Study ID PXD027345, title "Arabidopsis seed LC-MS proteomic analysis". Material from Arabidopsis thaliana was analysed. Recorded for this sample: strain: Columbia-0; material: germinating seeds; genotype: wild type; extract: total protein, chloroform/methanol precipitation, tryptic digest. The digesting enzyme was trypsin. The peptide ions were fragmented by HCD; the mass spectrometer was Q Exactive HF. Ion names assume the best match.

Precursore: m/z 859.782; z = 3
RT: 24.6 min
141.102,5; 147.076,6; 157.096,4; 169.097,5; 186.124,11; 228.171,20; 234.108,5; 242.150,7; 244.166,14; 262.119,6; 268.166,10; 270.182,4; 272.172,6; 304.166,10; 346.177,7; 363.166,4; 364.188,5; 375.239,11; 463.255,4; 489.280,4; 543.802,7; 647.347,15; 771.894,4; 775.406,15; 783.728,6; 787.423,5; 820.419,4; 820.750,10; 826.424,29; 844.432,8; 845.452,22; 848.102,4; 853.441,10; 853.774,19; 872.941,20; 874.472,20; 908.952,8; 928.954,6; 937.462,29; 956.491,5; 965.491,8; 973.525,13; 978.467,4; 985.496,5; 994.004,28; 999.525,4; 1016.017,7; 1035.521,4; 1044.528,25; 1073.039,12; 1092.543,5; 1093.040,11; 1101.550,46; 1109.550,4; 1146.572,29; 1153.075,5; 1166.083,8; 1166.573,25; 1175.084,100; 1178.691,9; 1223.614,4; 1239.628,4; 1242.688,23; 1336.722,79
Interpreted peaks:
  272.172 y2 +PR
  844.432 y16++
  908.952 y17++ +E
  1016.017 y19++ +TL
  1073.039 y20++ +N
  1146.572 y21++ +F
  1239.628 y22++ +K[Carboxymethyl]
  965.491 b18++
  268.166 b2-H2O
  853.774 precursor-H2O+++
Candidate sequences:
1. VK[Carboxymethyl]FNTLETTLTHSSGPASYGRPR [0.40]